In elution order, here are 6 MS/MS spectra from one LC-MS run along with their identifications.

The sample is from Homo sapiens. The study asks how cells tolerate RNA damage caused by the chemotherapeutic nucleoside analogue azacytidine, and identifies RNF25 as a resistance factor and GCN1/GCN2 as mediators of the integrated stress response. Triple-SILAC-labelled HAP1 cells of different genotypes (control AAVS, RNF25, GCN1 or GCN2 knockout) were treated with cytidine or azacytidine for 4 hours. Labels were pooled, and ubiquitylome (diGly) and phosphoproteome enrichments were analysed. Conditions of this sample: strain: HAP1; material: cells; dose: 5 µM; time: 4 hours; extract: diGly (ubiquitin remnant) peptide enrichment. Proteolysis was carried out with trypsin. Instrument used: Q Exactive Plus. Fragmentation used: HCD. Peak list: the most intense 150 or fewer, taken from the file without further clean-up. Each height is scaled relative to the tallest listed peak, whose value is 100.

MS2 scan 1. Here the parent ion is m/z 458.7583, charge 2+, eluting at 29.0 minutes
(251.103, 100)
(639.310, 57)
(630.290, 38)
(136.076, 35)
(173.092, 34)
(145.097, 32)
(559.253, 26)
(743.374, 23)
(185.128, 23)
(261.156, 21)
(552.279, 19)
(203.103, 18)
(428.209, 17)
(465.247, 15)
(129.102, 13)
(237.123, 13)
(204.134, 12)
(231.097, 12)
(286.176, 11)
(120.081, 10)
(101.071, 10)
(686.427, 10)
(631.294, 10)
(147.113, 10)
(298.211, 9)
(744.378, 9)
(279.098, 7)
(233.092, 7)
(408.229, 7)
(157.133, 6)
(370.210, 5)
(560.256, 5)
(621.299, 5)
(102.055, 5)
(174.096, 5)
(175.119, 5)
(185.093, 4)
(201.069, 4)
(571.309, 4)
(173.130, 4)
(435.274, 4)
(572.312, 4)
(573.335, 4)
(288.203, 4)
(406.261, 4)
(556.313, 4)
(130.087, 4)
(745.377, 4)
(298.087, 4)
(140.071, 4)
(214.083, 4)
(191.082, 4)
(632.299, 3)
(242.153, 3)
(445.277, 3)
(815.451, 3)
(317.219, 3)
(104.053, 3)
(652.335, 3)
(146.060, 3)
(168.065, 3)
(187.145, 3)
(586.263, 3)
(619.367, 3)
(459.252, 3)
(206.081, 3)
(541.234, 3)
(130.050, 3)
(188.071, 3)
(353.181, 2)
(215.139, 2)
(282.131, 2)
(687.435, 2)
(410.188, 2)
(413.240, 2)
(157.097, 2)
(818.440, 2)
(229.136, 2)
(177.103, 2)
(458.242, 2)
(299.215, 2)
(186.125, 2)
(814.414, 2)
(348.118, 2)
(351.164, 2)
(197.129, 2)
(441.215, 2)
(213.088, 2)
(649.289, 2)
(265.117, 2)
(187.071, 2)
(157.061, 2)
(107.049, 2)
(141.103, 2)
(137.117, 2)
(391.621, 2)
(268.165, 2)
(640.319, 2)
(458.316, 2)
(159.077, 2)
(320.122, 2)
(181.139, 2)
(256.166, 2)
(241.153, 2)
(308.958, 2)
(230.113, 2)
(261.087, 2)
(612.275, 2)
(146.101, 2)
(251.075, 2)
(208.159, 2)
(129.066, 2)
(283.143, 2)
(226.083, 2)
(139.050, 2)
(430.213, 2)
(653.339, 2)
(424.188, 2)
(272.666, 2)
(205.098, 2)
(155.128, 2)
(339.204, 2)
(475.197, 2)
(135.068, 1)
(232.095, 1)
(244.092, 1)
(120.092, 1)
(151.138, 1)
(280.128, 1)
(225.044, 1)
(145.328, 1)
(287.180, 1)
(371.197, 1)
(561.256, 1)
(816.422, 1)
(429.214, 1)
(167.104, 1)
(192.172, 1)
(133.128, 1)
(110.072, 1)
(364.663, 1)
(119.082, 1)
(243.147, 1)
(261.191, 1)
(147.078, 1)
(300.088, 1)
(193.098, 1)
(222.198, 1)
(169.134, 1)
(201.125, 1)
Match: TELQQIGK [90%]
Mass error: -0.5 ppm; Bonds covered: 7 of 7; Protein: Terminal uridylyltransferase 4 (TUT4, Q5TAX3); Observed mass: 915.502 Da
Assigned peaks: a2 at 203.103, y1-H2O at 129.102, y2 at 204.134, b2 at 231.097, imm Q at 101.071, y6 at 686.427, y1 at 147.113, y7(2+) at 408.229, imm E at 102.055, y5 at 573.335, y5-NH3 at 556.313, y1-NH3 at 130.087, y4 at 445.277, y3 at 317.219, y6 iso1 at 687.435, y2-H2O at 186.125, b2-H2O at 213.088
Probably mixed in: DYSSGFGGK [z=2] - y3 at 261.156, b2 at 279.098, y5 at 465.247, y6 at 552.279, y7 at 639.310

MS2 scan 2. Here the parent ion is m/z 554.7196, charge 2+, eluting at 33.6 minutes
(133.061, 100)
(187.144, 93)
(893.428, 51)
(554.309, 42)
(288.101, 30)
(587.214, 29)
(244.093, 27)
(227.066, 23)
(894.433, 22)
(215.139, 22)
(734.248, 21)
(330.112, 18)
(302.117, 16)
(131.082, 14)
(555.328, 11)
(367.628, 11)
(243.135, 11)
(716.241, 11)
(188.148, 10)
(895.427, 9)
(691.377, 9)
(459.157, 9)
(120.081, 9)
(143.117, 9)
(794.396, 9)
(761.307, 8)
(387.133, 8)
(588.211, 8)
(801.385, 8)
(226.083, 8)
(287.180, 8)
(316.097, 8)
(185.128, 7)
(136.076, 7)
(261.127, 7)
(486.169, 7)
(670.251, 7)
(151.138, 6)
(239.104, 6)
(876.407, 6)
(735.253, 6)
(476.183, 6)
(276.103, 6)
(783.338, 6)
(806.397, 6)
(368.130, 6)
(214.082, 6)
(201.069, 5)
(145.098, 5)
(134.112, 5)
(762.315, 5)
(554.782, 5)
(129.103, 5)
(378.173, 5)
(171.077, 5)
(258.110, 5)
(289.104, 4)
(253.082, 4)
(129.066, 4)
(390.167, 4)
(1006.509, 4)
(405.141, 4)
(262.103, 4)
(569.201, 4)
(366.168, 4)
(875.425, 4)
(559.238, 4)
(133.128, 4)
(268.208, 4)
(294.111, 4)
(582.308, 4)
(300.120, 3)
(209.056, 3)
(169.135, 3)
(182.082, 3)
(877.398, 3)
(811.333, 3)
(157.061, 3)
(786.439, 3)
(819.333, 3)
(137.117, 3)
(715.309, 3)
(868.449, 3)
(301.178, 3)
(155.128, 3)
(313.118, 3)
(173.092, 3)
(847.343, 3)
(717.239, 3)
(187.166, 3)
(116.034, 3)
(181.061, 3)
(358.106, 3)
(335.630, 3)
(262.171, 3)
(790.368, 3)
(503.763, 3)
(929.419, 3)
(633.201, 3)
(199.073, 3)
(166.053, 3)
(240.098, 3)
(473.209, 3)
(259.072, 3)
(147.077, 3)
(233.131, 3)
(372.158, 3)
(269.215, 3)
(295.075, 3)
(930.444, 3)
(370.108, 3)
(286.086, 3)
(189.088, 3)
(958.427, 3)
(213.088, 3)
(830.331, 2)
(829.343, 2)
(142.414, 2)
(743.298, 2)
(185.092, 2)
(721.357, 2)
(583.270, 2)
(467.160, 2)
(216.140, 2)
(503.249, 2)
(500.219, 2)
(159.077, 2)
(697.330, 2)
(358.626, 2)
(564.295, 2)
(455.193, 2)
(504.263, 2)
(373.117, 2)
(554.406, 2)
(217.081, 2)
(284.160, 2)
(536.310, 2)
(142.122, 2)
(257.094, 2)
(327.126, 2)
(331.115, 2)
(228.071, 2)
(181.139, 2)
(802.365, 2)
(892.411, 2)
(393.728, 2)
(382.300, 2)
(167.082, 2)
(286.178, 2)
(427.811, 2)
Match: TC[+125.0477]EQM[+15.9949]LEN [90%]
Protein: Mediator of RNA polymerase II transcription subunit 11 (MED11, Q9P086); Observed mass: 1107.425 Da
Assigned peaks: y1 at 133.061, b4 at 587.214, y2-H2O at 244.093, b5 at 734.248, b2 at 330.112, a2 at 302.117, b5-H2O at 716.241, b3 at 459.157, y6-H2O at 761.307, int. C[+125.0477]EQ at 486.169, b5-CH4SO at 670.251, b5 iso1 at 735.253, b6-CH4SO at 783.338, y6-H2O iso1 at 762.315, int. M[+15.9949]LE at 390.167, y2 at 262.103, b4-H2O at 569.201, b5-H2O iso1 at 717.239, y1-NH3 at 116.034, int. C[+125.0477]EQM[+15.9949] at 633.201, int. M[+15.9949]LE-H2O at 372.158, b2 iso1 at 331.115

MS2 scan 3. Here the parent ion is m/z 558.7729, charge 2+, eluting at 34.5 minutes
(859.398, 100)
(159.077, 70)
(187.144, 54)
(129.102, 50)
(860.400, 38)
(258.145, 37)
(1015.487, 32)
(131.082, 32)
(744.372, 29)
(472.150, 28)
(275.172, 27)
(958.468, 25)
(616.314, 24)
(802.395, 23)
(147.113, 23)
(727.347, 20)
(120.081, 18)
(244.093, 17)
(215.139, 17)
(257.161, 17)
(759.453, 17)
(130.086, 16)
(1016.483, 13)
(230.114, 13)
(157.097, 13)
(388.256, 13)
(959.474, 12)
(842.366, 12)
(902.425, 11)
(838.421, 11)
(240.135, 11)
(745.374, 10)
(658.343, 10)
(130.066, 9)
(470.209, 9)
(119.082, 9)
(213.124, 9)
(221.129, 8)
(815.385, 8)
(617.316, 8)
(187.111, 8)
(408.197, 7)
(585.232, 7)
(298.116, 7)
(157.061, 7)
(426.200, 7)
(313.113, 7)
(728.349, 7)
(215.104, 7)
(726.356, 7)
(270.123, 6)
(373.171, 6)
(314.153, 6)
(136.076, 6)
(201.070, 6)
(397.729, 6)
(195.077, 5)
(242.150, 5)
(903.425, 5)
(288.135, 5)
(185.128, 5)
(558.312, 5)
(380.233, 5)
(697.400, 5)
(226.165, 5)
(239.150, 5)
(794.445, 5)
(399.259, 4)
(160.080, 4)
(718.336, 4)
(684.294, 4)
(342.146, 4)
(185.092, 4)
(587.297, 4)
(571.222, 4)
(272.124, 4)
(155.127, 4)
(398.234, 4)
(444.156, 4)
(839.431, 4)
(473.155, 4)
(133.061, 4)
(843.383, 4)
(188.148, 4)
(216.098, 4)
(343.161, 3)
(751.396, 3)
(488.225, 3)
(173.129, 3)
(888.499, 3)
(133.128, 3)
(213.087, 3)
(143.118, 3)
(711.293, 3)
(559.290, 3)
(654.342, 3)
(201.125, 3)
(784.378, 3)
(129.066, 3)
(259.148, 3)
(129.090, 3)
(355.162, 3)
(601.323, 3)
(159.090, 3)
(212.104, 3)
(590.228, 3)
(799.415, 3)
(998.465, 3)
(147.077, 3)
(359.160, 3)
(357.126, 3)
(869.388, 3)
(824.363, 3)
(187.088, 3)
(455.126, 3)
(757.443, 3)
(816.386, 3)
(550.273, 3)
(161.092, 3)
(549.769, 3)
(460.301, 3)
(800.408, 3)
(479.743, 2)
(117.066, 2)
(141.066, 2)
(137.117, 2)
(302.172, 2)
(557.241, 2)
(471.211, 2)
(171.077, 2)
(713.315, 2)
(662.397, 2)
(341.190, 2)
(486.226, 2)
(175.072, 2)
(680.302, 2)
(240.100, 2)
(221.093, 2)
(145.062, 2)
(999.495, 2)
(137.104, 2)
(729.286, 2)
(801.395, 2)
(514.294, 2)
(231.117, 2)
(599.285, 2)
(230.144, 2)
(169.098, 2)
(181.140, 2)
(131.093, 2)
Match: TGVDQC[+125.0477]IQK [90%]
Protein: Mediator of RNA polymerase II transcription subunit 28 (MED28, Q9H204); Observed mass: 1115.531 Da
Assigned peaks: y6 at 859.398, b2 at 159.077, y1-H2O at 129.102, y6 iso1 at 860.400, b3 at 258.145, y8 at 1015.487, a2 at 131.082, y5 at 744.372, int. DQC[+125.0477] at 472.150, y2 at 275.172, y7 at 958.468, y4 at 616.314, y1 at 147.113, y5-NH3 at 727.347, int. DQ at 244.093, y2-H2O at 257.161, y1-NH3 at 130.086, y8 iso1 at 1016.483, int. GV at 157.097, y3 at 388.256, y7 iso1 at 959.474, b7 at 842.366, b3-H2O at 240.135, y5 iso1 at 745.374, int. QC[+125.0477]I at 470.209, y4 iso1 at 617.316, int. DQC[+125.0477]I at 585.232, y5-NH3 iso1 at 728.349, int. VD at 215.104, b4 at 373.171, int. C[+125.0477]I-CO at 314.153, int. IQ at 242.150, b2 iso1 at 160.080, int. C[+125.0477]I at 342.146, int. VDQC[+125.0477] at 571.222, int. GVD at 272.124, int. DQC[+125.0477] iso1 at 473.155, int. DQ-CO at 216.098, int. VDQ at 343.161, b3 iso1 at 259.148, b4-H2O at 355.162, y8-NH3 at 998.465, int. QC[+125.0477] at 357.126, b7-H2O at 824.363, p-H2O(2+) iso1 at 550.273, p-H2O(2+) at 549.769, b2-H2O at 141.066, int. QC[+125.0477]I iso1 at 471.211, b6 at 729.286, y4-NH3 at 599.285

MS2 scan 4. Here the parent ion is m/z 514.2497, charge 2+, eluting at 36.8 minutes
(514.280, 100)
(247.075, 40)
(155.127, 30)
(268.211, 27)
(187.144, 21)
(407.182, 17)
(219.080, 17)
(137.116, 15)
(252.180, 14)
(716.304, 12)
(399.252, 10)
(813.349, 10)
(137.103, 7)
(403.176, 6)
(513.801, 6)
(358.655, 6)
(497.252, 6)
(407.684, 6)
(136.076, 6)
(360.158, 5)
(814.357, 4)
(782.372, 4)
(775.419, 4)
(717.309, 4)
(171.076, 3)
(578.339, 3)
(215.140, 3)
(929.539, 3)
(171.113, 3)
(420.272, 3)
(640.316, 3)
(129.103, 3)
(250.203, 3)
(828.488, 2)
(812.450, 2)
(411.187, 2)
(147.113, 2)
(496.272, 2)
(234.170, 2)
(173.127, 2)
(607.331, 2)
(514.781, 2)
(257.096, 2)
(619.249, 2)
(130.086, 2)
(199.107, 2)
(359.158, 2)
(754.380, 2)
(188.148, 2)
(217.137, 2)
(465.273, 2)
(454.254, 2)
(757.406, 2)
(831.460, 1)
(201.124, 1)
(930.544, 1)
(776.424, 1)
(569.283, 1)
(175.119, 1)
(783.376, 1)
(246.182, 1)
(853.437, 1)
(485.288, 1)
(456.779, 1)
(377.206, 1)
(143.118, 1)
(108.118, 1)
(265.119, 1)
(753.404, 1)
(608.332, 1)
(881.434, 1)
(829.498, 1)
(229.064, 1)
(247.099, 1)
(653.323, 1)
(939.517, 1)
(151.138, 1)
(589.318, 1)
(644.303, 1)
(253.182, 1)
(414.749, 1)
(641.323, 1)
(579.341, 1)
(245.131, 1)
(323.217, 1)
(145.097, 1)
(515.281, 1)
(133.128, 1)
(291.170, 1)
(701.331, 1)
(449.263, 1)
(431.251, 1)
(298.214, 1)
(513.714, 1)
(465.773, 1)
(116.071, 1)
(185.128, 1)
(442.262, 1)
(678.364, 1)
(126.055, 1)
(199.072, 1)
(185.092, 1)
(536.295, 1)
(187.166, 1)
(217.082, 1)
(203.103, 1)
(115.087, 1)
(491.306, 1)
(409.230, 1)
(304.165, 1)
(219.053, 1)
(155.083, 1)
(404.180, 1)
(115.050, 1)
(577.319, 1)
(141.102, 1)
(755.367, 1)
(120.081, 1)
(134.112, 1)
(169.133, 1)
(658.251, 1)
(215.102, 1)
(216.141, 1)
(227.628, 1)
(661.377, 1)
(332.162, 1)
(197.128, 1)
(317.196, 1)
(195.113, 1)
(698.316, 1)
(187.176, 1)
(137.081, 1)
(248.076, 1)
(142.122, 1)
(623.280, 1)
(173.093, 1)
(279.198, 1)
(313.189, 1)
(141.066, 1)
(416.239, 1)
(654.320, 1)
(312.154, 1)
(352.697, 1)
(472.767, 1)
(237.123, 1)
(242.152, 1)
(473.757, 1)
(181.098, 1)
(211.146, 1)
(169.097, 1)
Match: TLPPTDC[+125.0477]R [90%]
Protein: Oxysterol-binding protein-related protein 2 (OSBPL2, Q9H1P3); Observed mass: 1026.485 Da
Assigned peaks: a2 at 187.144, y6(2+) at 407.182, y5 at 716.304, y6 at 813.349, y2 at 403.176, y5(2+) at 358.655, y6(2+) iso1 at 407.684, y6 iso1 at 814.357, y5 iso1 at 717.309, b2 at 215.140, int. PPTD at 411.187, y4 at 619.249, y5(2+) iso1 at 359.158, a2 iso1 at 188.148, y1 at 175.119, y2 iso1 at 404.180, b2 iso1 at 216.141, b2-H2O at 197.128

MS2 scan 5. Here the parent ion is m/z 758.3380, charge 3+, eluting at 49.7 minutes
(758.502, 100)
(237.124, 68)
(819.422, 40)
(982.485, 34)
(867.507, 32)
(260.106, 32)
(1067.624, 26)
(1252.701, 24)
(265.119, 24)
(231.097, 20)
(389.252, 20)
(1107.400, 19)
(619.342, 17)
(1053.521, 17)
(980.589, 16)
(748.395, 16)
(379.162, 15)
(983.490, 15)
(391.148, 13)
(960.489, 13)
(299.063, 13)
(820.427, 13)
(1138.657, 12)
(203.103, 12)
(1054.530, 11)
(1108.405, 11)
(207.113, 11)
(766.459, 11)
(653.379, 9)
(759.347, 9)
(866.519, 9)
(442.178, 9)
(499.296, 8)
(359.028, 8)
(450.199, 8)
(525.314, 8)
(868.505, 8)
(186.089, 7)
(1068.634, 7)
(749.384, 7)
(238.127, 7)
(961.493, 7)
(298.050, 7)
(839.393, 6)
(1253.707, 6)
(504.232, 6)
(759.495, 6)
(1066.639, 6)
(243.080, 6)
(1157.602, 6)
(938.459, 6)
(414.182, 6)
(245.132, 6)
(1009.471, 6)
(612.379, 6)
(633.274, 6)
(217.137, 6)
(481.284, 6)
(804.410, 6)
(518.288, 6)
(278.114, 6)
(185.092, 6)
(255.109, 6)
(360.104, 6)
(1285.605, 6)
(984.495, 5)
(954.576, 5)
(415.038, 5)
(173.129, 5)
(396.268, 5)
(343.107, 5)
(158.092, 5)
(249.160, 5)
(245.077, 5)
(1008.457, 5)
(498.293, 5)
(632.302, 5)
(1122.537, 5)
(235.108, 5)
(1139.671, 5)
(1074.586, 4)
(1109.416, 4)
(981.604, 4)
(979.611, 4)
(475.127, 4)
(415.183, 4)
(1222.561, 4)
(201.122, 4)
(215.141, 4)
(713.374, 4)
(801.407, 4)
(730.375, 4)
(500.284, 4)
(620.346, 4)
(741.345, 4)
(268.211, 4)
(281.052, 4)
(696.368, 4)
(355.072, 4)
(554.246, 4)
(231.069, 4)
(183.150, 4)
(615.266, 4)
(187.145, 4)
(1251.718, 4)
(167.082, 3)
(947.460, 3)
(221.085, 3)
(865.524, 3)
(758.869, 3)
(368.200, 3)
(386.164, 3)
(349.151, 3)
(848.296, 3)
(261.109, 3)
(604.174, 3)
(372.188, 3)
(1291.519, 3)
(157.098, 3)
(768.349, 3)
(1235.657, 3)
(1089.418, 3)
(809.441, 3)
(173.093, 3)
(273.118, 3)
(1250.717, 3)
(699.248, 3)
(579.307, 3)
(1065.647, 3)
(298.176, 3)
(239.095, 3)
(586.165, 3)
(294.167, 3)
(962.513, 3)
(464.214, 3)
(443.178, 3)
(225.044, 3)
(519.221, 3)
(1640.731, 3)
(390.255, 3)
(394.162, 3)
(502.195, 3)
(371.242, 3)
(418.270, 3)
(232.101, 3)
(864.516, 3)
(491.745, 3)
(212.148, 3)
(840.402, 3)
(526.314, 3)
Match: MQMLEDEDDLAYAETEK[GG]K [95%]
Mass error: +2.0 ppm; Bonds covered: 10 of 17; Protein: Cytoplasmic dynein 1 heavy chain 1 (DYNC1H1, Q14204); Observed mass: 2271.992 Da
Assigned peaks: y6 at 819.422, y7 at 982.485, b2 at 260.106, y2 at 389.252, b9 at 1107.400, y4 at 619.342, y8 at 1053.521, y7 iso1 at 983.490, b3 at 391.148, y6 iso1 at 820.427, y8 iso1 at 1054.530, b9 iso1 at 1108.405, b4 at 504.232, b2-NH3 at 243.080, b5 at 633.274, int. DED at 360.104, y7 iso2 at 984.495, b9 iso2 at 1109.416, int. DDLA at 415.183, y6-H2O at 801.407, y5-H2O at 730.375, y3-H2O at 500.284, y4 iso1 at 620.346, b5-H2O at 615.266, b2 iso1 at 261.109, b11 at 1291.519, y13 at 1640.731, y2 iso1 at 390.255, y2-H2O at 371.242, y7(2+) at 491.745

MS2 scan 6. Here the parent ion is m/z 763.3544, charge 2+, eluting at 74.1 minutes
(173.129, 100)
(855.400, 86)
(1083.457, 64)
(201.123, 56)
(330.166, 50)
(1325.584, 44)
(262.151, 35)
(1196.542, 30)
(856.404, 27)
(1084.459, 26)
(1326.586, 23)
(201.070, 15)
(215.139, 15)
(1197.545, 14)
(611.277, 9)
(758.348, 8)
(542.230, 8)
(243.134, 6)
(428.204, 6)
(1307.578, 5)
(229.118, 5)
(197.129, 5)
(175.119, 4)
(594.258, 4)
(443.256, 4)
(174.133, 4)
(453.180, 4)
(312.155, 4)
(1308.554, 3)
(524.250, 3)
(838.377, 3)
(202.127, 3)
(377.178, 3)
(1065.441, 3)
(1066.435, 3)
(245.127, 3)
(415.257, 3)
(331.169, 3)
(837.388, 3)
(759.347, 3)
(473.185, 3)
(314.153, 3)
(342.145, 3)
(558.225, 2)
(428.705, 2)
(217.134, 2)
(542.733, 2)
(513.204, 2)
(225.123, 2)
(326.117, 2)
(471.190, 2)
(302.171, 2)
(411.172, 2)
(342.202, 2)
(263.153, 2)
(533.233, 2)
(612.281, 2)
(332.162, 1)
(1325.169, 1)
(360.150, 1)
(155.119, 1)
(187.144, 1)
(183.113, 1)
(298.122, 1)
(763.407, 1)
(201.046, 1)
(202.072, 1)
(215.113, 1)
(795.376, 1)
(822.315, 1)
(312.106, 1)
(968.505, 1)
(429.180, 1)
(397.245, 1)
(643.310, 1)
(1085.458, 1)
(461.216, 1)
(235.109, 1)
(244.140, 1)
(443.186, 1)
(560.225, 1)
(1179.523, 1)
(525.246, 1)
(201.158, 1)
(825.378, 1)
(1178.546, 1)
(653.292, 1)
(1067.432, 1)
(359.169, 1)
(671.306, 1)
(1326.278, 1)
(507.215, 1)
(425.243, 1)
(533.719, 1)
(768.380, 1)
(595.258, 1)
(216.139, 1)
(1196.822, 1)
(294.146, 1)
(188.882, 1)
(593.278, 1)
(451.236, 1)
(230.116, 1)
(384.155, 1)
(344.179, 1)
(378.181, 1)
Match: TVEIC[+125.0477]PFSFDSR [90%]
Protein: Targeting protein for Xklp2 (TPX2, Q9ULW0); Observed mass: 1524.694 Da
Assigned peaks: a2 at 173.129, y7 at 855.400, y8 at 1083.457, b2 at 201.123, b3 at 330.166, y10 at 1325.584, y2 at 262.151, y9 at 1196.542, y7 iso1 at 856.404, y8 iso1 at 1084.459, y10 iso1 at 1326.586, int. EI-CO at 215.139, y9 iso1 at 1197.545, y5 at 611.277, y6 at 758.348, y8(2+) at 542.230, int. EI at 243.134, y7(2+) at 428.204, y10-H2O at 1307.578, int. VE at 229.118, y1 at 175.119, y5-NH3 at 594.258, a2 iso1 at 174.133, int. EIC[+125.0477]-H2O at 453.180, b3-H2O at 312.155, y10-NH3 at 1308.554, y4 at 524.250, y7-NH3 at 838.377, b2 iso1 at 202.127, y3 at 377.178, y8-H2O at 1065.441, y2-NH3 at 245.127, b3 iso1 at 331.169, y7-H2O at 837.388, y6 iso1 at 759.347, int. C[+125.0477]PF at 473.185, int. PFS-H2O at 314.153, y7(2+) iso1 at 428.705, y8(2+) iso1 at 542.733, int. EI-H2O at 225.123, int. C[+125.0477]P at 326.117, int. EIC[+125.0477] at 471.190, a3 at 302.171, int. VEI at 342.202, y2 iso1 at 263.153, y5 iso1 at 612.281, int. PFS at 332.162, y3-NH3 at 360.150, b2-H2O at 183.113, int. C[+125.0477]P-CO at 298.122, a5 at 643.310, y8 iso2 at 1085.458, int. FS at 235.109, y2-H2O at 244.140, y9-NH3 at 1179.523, b5-H2O at 653.292, y3-H2O at 359.169, b5 at 671.306, y4-NH3 at 507.215, b4-H2O at 425.243, y8-NH3(2+) at 533.719, y5-NH3 iso1 at 595.258, y3 iso1 at 378.181